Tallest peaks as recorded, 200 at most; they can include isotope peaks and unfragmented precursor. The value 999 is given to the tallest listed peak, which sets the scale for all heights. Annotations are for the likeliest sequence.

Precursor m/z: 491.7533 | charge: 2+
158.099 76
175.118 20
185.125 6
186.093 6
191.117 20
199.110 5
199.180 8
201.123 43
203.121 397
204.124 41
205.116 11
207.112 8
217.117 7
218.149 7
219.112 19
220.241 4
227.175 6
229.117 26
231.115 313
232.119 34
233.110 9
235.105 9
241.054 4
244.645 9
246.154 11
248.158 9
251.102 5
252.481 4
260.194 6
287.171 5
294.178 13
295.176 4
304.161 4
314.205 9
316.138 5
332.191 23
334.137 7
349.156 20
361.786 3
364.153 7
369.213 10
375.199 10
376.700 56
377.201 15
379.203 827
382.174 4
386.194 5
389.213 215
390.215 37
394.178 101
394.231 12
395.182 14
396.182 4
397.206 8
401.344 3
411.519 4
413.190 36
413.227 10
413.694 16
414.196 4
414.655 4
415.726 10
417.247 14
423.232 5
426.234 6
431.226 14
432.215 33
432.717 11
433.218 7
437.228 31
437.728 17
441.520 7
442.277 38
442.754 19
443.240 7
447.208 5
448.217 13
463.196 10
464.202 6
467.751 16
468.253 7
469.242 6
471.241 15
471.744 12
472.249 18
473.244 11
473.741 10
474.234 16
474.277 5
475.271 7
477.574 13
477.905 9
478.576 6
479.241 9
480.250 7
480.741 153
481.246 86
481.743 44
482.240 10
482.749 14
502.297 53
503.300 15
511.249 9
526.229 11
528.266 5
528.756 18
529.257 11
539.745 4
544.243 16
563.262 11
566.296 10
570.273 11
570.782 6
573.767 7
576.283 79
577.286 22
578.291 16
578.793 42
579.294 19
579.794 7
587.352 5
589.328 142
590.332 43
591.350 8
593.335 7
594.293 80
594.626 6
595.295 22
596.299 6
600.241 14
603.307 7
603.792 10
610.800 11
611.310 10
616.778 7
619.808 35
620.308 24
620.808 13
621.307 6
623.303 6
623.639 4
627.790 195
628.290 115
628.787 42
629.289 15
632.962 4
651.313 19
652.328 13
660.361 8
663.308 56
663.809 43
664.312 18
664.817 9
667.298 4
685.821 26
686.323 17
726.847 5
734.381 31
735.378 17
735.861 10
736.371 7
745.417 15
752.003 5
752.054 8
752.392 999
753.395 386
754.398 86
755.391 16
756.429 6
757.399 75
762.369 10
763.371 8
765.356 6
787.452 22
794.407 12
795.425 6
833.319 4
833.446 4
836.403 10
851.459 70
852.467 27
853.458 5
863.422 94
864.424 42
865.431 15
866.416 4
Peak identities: {"752.392": "y7", "203.121": "a2", "753.395": "y7+i", "231.115": "b2", "389.213": "y4", "589.328": "y6", "394.178": "b3", "754.398": "y7+2i", "594.293": "b5", "576.283": "b5-18", "851.459": "y8", "376.700": "y7^2", "502.297": "y5", "201.123": "y2-17", "590.332": "y6+i", "204.124": "a2+i", "390.215": "y4+i", "232.119": "b2+i", "734.381": "y7-18", "852.467": "y8+i", "332.191": "y3", "595.295": "b5+i", "577.286": "b5-18+i", "651.313": "b6", "578.291": "b5-18+2i", "503.300": "y5+i", "377.201": "y7^2+i", "395.182": "b3+i", "463.196": "b4-18", "566.296": "a5", "218.149": "y2", "765.356": "b7", "426.234": "y8^2", "464.202": "b4-18+i", "596.299": "b5+2i", "251.102": "internal-YS", "833.446": "y8-18", "396.182": "b3+2i"}
ID: MVYSLGNAK (confident, 99%)
Modifications: none
Precursor mass error: -3.4 ppm
Intensity explained: 51%
Bonds covered: 7 of 8
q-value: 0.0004
Order taken from the database: A8-K9

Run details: Digest: trypsin. Data were collected with CID fragmentation on LTQ Orbitrap Velos.